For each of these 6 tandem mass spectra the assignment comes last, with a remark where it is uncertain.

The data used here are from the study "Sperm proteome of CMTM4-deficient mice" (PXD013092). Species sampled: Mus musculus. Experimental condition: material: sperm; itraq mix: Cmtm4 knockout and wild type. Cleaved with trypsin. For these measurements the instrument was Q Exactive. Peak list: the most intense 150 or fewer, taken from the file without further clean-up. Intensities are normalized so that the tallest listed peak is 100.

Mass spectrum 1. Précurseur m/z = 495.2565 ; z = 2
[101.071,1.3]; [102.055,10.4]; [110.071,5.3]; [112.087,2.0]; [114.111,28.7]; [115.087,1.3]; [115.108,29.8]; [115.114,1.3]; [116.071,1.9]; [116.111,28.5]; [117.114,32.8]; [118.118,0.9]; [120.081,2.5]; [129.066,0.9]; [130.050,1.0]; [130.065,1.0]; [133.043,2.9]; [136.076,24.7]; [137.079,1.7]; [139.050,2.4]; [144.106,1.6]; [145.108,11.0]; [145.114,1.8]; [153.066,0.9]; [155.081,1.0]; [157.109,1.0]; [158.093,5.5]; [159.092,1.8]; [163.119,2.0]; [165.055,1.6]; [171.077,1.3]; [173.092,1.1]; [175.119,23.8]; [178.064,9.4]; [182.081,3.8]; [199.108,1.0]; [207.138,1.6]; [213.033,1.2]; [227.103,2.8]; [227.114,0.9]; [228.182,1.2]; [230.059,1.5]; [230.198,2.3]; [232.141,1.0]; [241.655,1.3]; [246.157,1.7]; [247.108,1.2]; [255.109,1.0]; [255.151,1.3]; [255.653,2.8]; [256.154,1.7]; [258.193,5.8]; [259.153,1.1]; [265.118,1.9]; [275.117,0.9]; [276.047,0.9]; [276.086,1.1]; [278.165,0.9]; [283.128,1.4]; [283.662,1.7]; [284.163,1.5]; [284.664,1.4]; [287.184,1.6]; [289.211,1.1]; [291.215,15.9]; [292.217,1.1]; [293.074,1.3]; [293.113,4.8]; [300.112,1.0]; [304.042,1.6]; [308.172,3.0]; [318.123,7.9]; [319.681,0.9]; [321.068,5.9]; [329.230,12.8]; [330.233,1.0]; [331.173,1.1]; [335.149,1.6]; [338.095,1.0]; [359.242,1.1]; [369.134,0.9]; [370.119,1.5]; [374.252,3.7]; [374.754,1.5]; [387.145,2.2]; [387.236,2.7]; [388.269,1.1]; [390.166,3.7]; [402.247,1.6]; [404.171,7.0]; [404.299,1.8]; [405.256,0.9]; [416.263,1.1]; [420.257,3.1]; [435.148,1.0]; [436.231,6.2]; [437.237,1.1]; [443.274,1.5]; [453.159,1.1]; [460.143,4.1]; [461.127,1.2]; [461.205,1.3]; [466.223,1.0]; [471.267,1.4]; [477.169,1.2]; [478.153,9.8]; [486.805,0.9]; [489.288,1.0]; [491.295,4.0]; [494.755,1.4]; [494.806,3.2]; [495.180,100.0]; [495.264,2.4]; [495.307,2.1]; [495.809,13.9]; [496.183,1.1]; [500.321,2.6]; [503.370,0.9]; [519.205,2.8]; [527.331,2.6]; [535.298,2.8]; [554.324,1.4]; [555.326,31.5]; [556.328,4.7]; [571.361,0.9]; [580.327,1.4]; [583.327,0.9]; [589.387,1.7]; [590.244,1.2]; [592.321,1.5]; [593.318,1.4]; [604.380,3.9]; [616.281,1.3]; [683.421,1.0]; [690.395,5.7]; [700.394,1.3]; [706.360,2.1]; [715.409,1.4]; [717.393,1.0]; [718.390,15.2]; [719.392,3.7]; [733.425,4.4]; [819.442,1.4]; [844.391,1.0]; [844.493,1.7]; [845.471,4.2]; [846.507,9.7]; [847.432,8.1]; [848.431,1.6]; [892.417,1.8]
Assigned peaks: no ion series assigned
Peptide: no reliable match

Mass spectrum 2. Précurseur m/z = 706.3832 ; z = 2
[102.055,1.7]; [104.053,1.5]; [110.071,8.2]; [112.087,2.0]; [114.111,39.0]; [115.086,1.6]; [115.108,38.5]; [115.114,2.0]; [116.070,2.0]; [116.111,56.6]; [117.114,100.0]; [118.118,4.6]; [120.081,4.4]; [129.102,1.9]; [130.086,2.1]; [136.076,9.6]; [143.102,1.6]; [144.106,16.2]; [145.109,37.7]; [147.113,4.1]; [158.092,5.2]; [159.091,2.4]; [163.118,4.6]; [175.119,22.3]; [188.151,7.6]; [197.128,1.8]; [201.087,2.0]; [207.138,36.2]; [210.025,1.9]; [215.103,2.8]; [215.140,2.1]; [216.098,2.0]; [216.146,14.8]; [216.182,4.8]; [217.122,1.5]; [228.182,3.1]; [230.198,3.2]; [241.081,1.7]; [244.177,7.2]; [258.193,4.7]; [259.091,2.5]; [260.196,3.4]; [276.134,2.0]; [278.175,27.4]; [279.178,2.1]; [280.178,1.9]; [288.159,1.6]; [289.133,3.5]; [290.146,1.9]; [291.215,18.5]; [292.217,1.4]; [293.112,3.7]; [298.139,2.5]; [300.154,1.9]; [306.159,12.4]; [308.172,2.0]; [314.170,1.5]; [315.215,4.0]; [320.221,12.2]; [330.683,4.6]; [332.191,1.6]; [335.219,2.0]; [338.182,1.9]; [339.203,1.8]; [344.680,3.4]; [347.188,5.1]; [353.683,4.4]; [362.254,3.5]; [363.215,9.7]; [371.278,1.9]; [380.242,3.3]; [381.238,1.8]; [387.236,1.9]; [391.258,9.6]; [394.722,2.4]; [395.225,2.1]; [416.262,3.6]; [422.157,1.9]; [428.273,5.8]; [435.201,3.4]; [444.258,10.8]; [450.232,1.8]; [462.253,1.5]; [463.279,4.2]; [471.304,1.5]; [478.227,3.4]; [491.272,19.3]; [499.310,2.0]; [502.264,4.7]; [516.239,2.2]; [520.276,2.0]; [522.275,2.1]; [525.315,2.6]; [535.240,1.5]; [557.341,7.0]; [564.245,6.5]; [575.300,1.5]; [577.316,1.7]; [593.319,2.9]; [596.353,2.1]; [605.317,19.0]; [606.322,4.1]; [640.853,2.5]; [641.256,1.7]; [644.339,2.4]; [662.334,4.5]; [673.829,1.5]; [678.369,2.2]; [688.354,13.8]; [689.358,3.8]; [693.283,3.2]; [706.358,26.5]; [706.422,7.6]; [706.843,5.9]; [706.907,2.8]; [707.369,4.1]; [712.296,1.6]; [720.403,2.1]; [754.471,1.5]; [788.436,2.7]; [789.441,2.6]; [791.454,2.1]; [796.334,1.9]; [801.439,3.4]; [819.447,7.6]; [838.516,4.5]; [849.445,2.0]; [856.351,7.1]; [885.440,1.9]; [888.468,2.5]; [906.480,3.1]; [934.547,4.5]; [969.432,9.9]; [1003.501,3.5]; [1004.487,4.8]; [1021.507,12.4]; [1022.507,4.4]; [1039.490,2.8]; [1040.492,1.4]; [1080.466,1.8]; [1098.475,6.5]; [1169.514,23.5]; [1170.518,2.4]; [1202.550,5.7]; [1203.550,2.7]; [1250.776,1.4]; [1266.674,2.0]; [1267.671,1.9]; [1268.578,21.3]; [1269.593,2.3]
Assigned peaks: 291.215 is y1 +K(itraq4); 362.254 is y2 +A; 525.315 is y3 +Y; 596.353 is y4 +A; 934.547 is y7 +PLQ; 216.146 is b1 +(itraq4)-A; 347.188 is b2 +M; 478.227 is b3 +M; 188.151 is a1; 450.232 is a3; 104.053 is immonium M; 136.076 is immonium Y; 145.109 is cleaved tag; 114.111 is reporter ion; 115.108 is reporter ion; 115.114 is reporter ion; 116.111 is reporter ion; 117.114 is reporter ion; 118.118 is reporter ion iso1; 292.217 is y1 iso1
Peptide: (itraq4)-AMMPLQAYAK(itraq4)
Probability: 85%
Could also be: something else, 15%

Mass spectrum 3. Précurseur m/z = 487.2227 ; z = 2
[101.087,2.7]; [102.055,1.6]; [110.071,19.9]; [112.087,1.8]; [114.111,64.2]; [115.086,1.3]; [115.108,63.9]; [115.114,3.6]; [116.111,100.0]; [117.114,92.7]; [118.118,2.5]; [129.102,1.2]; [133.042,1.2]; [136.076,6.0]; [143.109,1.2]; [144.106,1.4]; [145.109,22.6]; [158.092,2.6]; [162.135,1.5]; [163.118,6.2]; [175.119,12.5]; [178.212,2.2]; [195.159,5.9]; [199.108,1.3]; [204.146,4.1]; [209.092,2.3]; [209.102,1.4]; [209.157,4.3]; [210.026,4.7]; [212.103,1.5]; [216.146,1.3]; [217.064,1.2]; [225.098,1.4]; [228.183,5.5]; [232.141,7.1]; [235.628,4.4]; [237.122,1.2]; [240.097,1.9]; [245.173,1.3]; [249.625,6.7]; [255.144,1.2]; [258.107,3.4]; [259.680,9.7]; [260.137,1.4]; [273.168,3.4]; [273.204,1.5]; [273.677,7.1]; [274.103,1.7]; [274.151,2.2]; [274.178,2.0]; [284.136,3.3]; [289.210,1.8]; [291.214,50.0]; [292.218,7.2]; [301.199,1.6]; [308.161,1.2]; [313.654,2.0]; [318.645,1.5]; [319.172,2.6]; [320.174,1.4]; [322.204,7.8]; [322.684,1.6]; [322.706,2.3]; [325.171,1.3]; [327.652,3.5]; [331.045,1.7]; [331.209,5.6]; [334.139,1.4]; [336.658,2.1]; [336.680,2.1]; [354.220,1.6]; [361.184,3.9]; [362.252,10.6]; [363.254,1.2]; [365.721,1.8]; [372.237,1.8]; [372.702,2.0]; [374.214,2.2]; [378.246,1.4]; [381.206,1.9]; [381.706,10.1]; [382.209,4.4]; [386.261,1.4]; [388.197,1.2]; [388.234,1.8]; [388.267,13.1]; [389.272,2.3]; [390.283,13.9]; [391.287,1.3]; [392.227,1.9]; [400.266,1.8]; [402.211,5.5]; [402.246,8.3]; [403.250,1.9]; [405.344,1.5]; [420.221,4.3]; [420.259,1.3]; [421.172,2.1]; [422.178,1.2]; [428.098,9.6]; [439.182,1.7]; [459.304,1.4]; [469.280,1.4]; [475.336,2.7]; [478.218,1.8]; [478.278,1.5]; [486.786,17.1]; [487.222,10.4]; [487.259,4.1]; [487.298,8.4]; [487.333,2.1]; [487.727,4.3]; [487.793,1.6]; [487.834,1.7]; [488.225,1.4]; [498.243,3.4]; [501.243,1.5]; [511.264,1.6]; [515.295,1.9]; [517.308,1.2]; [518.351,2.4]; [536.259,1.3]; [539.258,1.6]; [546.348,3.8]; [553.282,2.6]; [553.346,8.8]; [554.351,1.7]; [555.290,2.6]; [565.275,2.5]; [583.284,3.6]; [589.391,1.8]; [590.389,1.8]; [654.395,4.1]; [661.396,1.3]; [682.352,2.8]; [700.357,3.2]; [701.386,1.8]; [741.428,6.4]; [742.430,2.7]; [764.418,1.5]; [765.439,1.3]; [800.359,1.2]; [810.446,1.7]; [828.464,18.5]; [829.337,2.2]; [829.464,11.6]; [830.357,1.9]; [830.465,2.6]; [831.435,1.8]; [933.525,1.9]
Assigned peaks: no ion series assigned
Peptide: not identified

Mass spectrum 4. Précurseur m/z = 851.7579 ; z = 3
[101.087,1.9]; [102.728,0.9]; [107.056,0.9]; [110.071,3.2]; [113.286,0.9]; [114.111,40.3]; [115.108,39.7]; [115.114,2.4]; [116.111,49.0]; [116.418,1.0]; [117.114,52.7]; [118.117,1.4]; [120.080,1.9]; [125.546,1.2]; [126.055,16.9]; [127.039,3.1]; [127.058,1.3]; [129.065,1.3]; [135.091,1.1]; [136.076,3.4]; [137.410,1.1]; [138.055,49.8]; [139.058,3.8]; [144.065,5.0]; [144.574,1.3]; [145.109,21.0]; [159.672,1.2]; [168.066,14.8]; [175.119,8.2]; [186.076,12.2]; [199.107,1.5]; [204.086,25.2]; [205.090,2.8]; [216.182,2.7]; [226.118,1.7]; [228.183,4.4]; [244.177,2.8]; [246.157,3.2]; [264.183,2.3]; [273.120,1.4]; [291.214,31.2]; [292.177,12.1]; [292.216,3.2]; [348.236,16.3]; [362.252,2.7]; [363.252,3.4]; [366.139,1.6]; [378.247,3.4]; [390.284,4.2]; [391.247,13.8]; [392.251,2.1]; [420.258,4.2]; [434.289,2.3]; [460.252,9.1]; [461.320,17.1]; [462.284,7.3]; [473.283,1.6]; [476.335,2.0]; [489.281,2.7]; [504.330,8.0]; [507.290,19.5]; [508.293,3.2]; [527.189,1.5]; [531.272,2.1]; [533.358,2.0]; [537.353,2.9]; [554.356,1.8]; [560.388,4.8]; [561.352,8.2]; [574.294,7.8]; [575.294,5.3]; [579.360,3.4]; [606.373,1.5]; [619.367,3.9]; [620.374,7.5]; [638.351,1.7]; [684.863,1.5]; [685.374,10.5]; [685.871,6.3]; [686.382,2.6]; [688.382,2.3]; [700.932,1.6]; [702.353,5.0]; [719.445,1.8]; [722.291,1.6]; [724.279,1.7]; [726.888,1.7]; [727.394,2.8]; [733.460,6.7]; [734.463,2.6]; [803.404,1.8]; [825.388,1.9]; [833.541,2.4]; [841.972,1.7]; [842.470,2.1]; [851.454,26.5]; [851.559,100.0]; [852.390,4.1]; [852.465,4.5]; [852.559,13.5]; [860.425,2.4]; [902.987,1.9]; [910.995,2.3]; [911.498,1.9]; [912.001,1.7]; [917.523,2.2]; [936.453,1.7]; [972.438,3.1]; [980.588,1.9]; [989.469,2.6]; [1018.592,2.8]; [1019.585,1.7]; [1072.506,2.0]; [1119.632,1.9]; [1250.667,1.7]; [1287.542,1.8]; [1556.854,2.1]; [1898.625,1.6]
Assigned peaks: no ion series assigned
Peptide: unassigned

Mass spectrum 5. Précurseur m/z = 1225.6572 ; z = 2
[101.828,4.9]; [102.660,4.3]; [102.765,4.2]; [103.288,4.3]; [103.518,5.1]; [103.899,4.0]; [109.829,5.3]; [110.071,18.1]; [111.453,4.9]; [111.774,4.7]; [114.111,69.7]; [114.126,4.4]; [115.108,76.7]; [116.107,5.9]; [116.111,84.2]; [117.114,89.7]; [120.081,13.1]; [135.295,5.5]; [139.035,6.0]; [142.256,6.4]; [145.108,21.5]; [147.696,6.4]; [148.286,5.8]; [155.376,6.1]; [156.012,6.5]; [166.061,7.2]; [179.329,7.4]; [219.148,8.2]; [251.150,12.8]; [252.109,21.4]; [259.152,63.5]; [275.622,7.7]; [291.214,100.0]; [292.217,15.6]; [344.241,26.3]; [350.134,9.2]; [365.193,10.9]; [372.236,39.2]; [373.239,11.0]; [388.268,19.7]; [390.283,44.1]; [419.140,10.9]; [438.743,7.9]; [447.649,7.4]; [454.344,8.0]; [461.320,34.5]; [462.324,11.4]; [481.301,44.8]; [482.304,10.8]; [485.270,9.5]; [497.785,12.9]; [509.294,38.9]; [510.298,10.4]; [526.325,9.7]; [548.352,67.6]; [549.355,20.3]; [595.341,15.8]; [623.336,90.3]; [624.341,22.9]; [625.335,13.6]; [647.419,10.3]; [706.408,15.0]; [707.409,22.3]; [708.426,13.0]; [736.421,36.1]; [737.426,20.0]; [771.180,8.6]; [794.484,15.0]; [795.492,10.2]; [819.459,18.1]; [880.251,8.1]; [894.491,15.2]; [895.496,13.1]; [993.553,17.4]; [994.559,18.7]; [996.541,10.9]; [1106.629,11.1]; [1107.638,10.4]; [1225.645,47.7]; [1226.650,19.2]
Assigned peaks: no ion series assigned
Peptide: none found

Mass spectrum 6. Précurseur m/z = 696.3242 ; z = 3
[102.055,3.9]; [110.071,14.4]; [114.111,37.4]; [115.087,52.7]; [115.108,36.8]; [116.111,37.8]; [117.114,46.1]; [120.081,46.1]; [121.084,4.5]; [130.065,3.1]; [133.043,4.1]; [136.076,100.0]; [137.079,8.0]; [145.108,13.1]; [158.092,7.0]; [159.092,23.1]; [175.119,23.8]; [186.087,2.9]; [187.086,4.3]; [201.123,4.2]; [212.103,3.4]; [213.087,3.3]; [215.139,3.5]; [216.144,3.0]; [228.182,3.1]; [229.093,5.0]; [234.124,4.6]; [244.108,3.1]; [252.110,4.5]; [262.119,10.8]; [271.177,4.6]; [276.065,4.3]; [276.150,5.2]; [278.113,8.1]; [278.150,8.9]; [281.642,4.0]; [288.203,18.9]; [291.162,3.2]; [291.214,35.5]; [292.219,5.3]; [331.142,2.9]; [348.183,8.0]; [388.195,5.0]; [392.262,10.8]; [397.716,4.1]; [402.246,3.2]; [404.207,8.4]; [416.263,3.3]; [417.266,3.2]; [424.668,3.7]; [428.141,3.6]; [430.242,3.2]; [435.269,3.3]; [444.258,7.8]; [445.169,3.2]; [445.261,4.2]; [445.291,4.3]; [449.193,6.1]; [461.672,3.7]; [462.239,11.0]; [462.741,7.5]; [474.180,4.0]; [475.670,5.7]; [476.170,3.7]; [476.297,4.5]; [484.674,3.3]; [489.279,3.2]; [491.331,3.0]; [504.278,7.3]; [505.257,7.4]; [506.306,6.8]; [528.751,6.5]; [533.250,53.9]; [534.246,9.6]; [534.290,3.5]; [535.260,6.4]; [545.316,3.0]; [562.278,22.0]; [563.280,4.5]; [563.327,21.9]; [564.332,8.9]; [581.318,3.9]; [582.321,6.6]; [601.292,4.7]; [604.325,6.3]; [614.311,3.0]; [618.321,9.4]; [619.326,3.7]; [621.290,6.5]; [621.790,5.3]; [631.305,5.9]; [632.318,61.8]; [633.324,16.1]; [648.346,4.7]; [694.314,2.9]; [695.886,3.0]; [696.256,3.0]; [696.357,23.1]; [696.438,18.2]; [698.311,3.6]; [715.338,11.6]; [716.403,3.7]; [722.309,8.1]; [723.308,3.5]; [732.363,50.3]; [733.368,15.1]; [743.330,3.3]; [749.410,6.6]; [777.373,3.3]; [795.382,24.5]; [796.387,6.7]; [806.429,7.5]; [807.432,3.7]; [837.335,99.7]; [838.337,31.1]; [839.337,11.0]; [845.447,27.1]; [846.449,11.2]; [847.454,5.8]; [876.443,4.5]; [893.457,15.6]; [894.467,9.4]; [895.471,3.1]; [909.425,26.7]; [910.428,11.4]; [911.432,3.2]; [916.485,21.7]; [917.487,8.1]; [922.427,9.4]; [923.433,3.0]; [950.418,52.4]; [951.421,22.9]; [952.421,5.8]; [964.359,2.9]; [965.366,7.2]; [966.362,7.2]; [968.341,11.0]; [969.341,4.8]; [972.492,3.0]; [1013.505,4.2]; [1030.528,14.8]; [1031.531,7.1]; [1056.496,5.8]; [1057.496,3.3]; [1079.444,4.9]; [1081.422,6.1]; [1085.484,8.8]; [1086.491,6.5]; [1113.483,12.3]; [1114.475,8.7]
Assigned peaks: no ion series assigned
Peptide: unidentified